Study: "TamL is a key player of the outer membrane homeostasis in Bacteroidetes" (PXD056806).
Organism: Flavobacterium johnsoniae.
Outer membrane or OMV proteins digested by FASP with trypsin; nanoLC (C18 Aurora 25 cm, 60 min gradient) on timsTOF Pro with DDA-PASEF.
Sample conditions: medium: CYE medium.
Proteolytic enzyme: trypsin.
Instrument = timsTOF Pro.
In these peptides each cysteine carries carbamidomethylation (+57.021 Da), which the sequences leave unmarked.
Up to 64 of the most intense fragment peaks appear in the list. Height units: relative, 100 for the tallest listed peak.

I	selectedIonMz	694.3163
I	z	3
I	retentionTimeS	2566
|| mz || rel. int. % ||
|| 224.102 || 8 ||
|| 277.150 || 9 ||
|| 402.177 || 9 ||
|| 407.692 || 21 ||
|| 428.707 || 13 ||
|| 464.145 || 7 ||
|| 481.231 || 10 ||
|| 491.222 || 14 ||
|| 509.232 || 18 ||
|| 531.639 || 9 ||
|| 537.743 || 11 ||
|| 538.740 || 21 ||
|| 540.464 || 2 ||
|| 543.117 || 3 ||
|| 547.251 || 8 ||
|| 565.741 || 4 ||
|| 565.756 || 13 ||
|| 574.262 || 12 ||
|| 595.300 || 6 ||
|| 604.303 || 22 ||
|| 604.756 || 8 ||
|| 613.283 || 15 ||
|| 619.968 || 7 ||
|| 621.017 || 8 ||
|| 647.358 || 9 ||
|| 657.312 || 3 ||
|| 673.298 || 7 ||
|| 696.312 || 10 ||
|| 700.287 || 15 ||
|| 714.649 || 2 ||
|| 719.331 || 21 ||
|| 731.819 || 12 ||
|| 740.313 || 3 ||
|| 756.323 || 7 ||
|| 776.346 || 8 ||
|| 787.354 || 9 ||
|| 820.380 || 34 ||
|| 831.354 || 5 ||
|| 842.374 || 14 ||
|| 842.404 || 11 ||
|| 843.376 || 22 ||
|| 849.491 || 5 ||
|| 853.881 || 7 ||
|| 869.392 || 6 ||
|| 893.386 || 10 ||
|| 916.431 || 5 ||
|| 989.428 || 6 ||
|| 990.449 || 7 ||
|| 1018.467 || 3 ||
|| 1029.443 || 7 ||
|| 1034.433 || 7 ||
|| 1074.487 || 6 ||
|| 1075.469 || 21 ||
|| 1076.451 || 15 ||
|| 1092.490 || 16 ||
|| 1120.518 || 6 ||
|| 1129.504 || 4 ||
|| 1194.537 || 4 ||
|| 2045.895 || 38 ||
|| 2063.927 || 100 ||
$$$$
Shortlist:
1. NGGRNDDLFGTNTDLNDSR (0.90)
PTMs: none
Monoisotopic mass: 2079.9206 Da
Intensity explained: 34%
Ion assignments:
y7-NH3++ 402.18
b5-H2O 481.23
y4 491.22
y9-H2O++ 509.23
y10-H2O++ 537.74
b11-NH3++ 565.74
b11++ 574.26
y5 604.30
b13-NH3++ 673.30
y6 719.33
b15-NH3++ 787.35
y7 820.38
b8 842.37
b9 989.43
b10-NH3 1029.44
y10-H2O 1074.49
y10-NH3 1075.47
y10 1092.49
b11-H2O 1129.50